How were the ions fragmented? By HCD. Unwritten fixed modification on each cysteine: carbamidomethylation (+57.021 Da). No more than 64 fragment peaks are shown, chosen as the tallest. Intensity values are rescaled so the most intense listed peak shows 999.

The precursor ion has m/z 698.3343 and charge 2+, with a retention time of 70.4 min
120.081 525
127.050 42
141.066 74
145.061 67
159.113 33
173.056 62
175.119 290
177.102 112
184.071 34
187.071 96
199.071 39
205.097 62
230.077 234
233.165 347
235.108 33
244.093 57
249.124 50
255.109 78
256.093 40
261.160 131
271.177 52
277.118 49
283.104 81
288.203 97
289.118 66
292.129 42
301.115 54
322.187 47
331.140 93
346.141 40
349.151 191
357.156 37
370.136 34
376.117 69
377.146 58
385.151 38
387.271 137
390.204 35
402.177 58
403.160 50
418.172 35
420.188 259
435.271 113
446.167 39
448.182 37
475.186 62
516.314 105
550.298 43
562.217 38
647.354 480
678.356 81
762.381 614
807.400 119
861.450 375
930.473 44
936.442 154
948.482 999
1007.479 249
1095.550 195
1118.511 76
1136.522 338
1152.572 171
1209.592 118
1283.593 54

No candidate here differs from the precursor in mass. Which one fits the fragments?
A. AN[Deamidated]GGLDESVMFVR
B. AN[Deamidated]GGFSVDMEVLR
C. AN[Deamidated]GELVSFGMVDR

B, namely AN[Deamidated]GGFSVDMEVLR. Matched fragment ions of the b and y series: 7 for A, 15 for B and 5 for C.

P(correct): 0.99
Peak identities: imm(F) (120.081), N[Deamidated]G-CO internal (145.061), N[Deamidated]G internal (173.056), y1 (175.119), GF-CO internal (177.102), b2 (187.071), GF internal (205.097), N[Deamidated]GG internal (230.077), FS internal (235.108), b3 (244.093), y2-NH3 (271.177), b4-H2O (283.104), y2 (288.203), GFS internal (292.129), b4 (301.115), VDM internal (346.141), GGFS internal (349.151), DME internal (376.117), N[Deamidated]GGF internal (377.146), y3 (387.271), a5 (420.188), b5 (448.182), VDME internal (475.186), y4 (516.314), y5 (647.354), y6 (762.381), y7 (861.450), y8-H2O (930.473), y8 (948.482), y9 (1095.550), y10 (1152.572), y11 (1209.592)